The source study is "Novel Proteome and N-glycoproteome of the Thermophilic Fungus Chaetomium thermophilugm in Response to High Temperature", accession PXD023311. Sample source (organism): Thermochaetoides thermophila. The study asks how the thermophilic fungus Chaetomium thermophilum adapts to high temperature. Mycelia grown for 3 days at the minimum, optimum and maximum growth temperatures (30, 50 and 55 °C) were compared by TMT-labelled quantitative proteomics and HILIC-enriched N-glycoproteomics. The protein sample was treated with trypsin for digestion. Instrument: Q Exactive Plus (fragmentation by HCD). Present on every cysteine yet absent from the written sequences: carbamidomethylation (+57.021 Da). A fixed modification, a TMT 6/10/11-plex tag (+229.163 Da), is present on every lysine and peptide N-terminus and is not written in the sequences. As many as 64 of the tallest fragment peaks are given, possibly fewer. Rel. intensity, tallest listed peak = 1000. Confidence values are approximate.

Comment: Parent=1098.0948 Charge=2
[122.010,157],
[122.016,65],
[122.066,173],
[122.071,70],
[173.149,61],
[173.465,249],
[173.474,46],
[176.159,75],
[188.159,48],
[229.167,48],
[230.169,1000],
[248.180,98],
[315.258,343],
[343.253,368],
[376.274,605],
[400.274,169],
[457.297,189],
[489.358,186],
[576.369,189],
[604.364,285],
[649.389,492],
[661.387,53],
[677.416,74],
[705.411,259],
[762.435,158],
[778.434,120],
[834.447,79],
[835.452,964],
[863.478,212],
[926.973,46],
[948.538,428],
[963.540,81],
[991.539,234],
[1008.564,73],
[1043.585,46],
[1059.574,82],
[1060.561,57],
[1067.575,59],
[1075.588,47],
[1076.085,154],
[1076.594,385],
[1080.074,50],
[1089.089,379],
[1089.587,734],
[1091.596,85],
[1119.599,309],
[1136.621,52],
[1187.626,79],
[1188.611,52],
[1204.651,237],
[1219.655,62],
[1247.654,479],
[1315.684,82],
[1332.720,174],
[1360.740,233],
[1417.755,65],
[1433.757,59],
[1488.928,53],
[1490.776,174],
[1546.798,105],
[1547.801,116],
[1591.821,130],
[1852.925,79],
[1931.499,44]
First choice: IGGFTGTQQQIGECLK (prob. 99%)
Formula: C90[13C]8H161N23[15N]2O29S; Precursor mass error: -3.2 ppm; Species: Chaetomium thermophilum; Neutral mass: 2194.175 Da; Order not shown by the fragments: none
Interpreted peaks:
230.169 whole tag
315.258 a1+
343.253 b1+
376.274 y1+
400.274 b2+
457.297 b3+
489.358 y2+
576.369 a4+
604.364 b4+
649.389 y3+
677.416 a5+
705.411 b5+
762.435 b6+
778.434 y4+
835.452 y5+
863.478 b7+
926.973 y15++
948.538 y6+
963.540 a8+
991.539 b8+
1059.574 y7-NH3+
1076.594 y7+
1089.089 p-H2O++
1089.587 p-NH3++
1091.596 a9+
1119.599 b9+
1187.626 y8-NH3+
1204.651 y8+
1219.655 a10+
1247.654 b10+
1315.684 y9-NH3+
1332.720 y9+
1360.740 b11+
1417.755 b12+
1433.757 y10+
1490.776 y11+
1546.798 b13+
1547.801 b13+ M+1
1591.821 y12+
1852.925 y15+